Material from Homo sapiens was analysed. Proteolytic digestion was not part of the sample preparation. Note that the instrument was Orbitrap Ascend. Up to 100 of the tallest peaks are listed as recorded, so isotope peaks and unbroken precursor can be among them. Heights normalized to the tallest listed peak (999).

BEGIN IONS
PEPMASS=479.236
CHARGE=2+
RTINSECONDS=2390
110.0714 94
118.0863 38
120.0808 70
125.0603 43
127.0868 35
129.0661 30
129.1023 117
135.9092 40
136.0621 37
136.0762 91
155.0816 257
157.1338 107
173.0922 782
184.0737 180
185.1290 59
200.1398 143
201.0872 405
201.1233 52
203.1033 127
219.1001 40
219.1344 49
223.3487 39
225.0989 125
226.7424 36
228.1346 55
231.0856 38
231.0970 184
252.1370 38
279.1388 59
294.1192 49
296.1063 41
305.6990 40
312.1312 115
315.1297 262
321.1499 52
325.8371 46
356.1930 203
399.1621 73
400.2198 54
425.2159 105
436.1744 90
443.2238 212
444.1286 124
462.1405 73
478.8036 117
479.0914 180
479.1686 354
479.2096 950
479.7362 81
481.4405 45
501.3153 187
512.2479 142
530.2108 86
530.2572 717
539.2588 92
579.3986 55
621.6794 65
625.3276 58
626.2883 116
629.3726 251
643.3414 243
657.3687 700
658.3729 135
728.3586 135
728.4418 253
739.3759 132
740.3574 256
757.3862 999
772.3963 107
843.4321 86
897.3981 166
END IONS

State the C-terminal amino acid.
Leucine or isoleucine, symbol L/I.

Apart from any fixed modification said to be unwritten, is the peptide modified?
No, none.

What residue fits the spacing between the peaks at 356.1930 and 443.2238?
The spacing of 87.0308 matches serine (S), whose residue mass is 87.0320.

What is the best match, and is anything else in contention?
AENLSSHSL (prob. 99%)

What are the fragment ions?
757.3862  y7
173.0922  a2
530.2572  y5
201.0872  b2
315.1297  b3
740.3574  y7-NH3
643.3414  y6
443.2238  y4
356.1930  y3
200.1398  int. NL-CO
512.2479  y5-H2O
739.3759  y7-H2O
225.0989  int. SH
312.1312  int. SSH
425.2159  y4-H2O
110.0714  imm(H)
399.1621  int. SSHS
625.3276  y6-H2O
228.1346  int. NL
201.1233  y2-H2O
294.1192  int. SSH-H2O
219.1344  y2

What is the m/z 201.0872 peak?
Ion: b2. m/z: 201.0872. Corresponds to the first 2 residues (AE), charge 1+.

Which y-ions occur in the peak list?
y2, y3, y4, y5, y6 and y7.

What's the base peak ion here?
It is y7 at m/z 757.3862: the last 7 residues (NLSSHSL), charge 1+.

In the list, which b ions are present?
b2 and b3.